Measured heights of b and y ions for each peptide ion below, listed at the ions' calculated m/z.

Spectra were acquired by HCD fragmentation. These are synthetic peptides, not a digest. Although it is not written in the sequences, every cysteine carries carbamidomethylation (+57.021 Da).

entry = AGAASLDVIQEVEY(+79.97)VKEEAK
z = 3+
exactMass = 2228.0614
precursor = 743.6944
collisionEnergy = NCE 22
ProductMz	Intensity	ion
129.066	7	b2
147.113	1	y1
200.103	24	b3
218.150	4	y2
271.140	28	b4
358.172	12	b5
471.256	9	b6
473.718	2	y7++
476.235	1	y4
538.239	2	y8++
586.283	4	b7
587.773	1	y9++
652.294	2	y10++
685.352	5	b8
716.324	9	y11++
772.866	18	y12++
798.436	3	b9
822.400	12	y13++
879.914	68	y14++
936.456	49	y15++
946.428	1	y7
979.972	100	y16++
1006.467	3	b18++
1015.490	44	y17++
1051.009	8	y18++
1055.537	2	b11
1075.471	2	y8
1079.519	8	y19++
1154.605	1	b12
1174.539	1	y9

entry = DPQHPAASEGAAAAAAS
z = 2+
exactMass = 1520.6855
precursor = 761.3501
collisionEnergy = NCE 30
ProductMz	Intensity	ion
177.087	6	y2
248.124	2	y3
319.161	3	y4
341.146	1	b3
390.198	1	y5
478.204	5	b4
495.717	8	b10++
531.236	37	b11++
566.755	90	b12++
602.273	100	b13++
637.792	77	b14++
646.294	2	b6
655.310	2	y15++
673.310	24	b15++
708.829	3	b16++
717.331	5	b7
933.406	3	b9
990.428	3	b10
1061.465	9	b11
1132.502	11	b12
1203.539	9	b13
1274.576	8	b14
1345.613	2	b15

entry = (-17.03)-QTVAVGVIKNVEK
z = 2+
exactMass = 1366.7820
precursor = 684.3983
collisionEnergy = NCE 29
ProductMz	Intensity	ion
147.113	22	y1
276.155	11	y2
312.155	33	b3
375.224	5	y3
383.193	100	b4
443.771	16	y8++
482.261	23	b5
489.267	13	y4
493.306	22	y9++
528.824	20	y10++
539.282	25	b6
578.358	4	y11++
617.362	17	y5
638.351	11	b7
730.446	28	y6
751.435	3	b8
829.514	8	y7
886.536	85	y8
985.604	16	y9
993.573	5	b10
1056.641	6	y10
1092.641	8	b11
1221.684	9	b12

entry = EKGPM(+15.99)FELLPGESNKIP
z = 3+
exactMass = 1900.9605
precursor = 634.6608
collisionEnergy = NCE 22
ProductMz	Intensity	ion
116.071	59	y1
229.155	2	y2
412.219	1	b4
418.186	2	b7++
421.224	76	y8++
474.728	9	b8++
477.766	5	y9++
531.270	23	b9++
672.829	2	b12++
744.389	4	y7
773.366	2	b14++
835.365	3	b7
837.414	27	b15++
841.441	41	y8
893.956	100	b16++
948.450	16	b8
1061.534	31	b9

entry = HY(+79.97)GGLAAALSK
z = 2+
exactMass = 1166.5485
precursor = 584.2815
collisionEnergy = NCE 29
ProductMz	Intensity	ion
147.113	27	y1
234.145	78	y2
340.134	2	b6++
347.229	22	y3
375.652	23	b7++
381.096	48	b2
411.171	24	b8++
418.266	17	y4
438.117	2	b3
467.713	4	b9++
489.303	12	y5
495.139	2	b4
511.229	8	b10++
560.340	5	y6
608.223	9	b5
679.260	21	b6
730.446	5	y8
750.297	44	b7
787.467	52	y9
821.334	100	b8
934.418	67	b9
1021.450	15	b10
1030.497	71	y10

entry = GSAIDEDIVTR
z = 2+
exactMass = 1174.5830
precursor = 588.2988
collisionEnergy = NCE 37
ProductMz	Intensity	ion
145.061	6	b2
175.119	12	y1
216.098	15	b3
276.167	9	y2
329.182	2	b4
375.235	12	y3
488.319	36	y4
603.346	22	y5
732.389	34	y6
847.416	100	y7
960.500	20	y8
1031.537	5	y9

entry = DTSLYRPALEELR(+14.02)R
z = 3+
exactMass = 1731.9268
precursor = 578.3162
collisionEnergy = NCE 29
ProductMz	Intensity	ion
175.119	31	y1
217.082	31	b2
229.664	81	y3++
294.185	62	y4++
358.706	6	y5++
499.293	31	y8++
577.344	6	y9++
587.362	6	y4
658.875	44	y10++
715.417	25	y11++
758.933	100	y12++
779.915	56	b13++
904.452	12	b8
1146.579	31	b10
1275.622	44	b11

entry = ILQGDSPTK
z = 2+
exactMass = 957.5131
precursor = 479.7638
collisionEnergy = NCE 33
ProductMz	Intensity	ion
147.113	10	y1
227.175	29	b2
248.160	9	y2
345.213	57	y3
355.234	3	b3
366.680	3	y7++
423.222	6	y8++
432.245	54	y4
547.272	7	y5
604.294	86	y6
732.352	100	y7
845.436	50	y8

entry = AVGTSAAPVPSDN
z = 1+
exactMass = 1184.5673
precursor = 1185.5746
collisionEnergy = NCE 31
ProductMz	Intensity	ion
248.088	5	y2
335.120	6	y3
432.173	100	y4
487.251	6	b6
558.288	8	b7
628.294	21	y6
655.341	6	b8
699.331	7	y7
754.409	6	b9

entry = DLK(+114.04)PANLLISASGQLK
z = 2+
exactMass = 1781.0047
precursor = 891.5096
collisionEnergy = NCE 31
ProductMz	Intensity	ion
147.113	2	y1
229.118	16	b2
260.197	2	y2
445.277	3	y4
471.256	92	b3
532.309	5	y5
603.346	4	y6
639.346	2	b5
656.385	4	y13++
690.378	21	y7
777.454	27	y14++
803.462	14	y8
866.473	3	b7
916.546	14	y9
979.557	2	b8
1029.630	5	y10
1143.673	6	y11
1214.710	4	y12
1311.763	100	y13

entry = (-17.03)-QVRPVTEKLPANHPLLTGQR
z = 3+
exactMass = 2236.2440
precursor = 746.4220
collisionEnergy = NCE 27
ProductMz	Intensity	ion
175.119	7	y1
303.178	1	y2
360.199	1	y3
367.209	8	b3
392.737	8	y7++
461.261	11	b8++
517.803	15	b9++
563.330	4	b5
566.330	2	b10++
574.331	7	y5
601.848	5	b11++
602.333	50	y11++
658.870	8	b12++
664.378	2	b6
687.415	7	y6
722.923	2	y13++
727.399	98	b13++
775.926	4	b14++
784.468	100	y7
793.420	12	b7
832.468	2	b15++
889.010	5	b16++
921.515	21	b8
936.029	3	y17++
1032.073	2	b19++
1034.599	24	b9
1106.607	4	y10
1202.689	2	b11
1203.659	17	y11
1316.743	6	y12
1453.791	2	b13

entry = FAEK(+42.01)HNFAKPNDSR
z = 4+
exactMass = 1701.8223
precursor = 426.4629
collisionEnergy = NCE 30
ProductMz	Intensity	ion
175.119	2	y1
219.113	9	b2
262.151	58	y2
294.640	37	y5++
358.688	8	y6++
377.178	6	y3
385.185	2	b6++
394.206	5	y7++
395.863	11	y10+++
452.565	19	y11+++
467.741	5	y8++
491.221	11	y4
495.580	12	y12+++
519.259	46	y13+++
524.762	13	y9++
588.274	100	y5
593.292	26	y10++
678.344	16	y11++
716.369	11	y6
769.363	14	b6
787.406	8	y7
934.474	2	y8
1048.517	5	y9

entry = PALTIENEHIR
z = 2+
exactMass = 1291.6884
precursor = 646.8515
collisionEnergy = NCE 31
ProductMz	Intensity	ion
169.097	96	b2
175.119	37	y1
282.181	37	b3
288.203	13	y2
383.229	22	b4
425.262	11	y3
506.265	9	y8++
554.305	9	y4
562.807	28	y9++
598.325	23	y10++
668.347	18	y5
797.390	56	y6
910.474	58	y7
1011.522	100	y8
1118.584	7	b10
1124.606	44	y9
1195.643	21	y10

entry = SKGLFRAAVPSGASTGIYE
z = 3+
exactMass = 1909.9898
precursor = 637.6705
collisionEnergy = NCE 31
ProductMz	Intensity	ion
137.081	8	b3++
148.060	42	y1
216.134	4	b2
311.124	100	y2
465.780	3	b9++
514.306	2	b10++
557.822	2	b11++
586.333	6	b12++
621.851	14	b13++
665.367	8	b14++
715.891	6	b15++
744.402	55	b16++
800.944	29	b17++
831.484	4	b8
848.439	1	y17++
882.476	3	b18++
930.552	23	b9
1171.658	1	b12
1242.695	3	b13
1487.797	2	b16